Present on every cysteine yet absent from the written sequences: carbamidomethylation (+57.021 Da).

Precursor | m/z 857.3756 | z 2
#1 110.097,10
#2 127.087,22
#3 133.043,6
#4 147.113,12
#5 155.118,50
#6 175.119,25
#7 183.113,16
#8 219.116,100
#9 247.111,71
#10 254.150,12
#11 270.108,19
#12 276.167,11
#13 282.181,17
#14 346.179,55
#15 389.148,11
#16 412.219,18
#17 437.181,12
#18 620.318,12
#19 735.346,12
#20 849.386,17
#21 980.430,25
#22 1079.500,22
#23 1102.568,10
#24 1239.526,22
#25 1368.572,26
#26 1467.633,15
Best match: M[Oxidation]VVECVMNN[Deamidated]AICTR
Assignment confidence: strong
Modified residues: oxidation on M1 and deamidation on N9
Elemental formula: C67H116N20O24S4
Error: +0.7 ppm
Bonds covered: 10 of 13
Source protein: Fatty acid-binding protein 5 (Fabp5, P55053)
Protein positions: 116-129
Observed mass: 1712.737 Da
Interpreted peaks: immonium C(cam) = 133.043, y1 = 175.119, b2-CH4SO = 183.113, a2 = 219.116, b2 = 247.111, y2 = 276.167, b3-CH4SO = 282.181, b3 = 346.179, VEC internal = 389.148, y5 = 620.318, y6 = 735.346, y7 = 849.386, y8 = 980.430, y9 = 1079.500, y10 = 1239.526, y11 = 1368.572, y12 = 1467.633

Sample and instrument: Sampled organism(s): Rattus norvegicus. Sample details: method: nanoLC-MS/MS, data-dependent acquisition, label-free. Proteins were proteolysed with trypsin.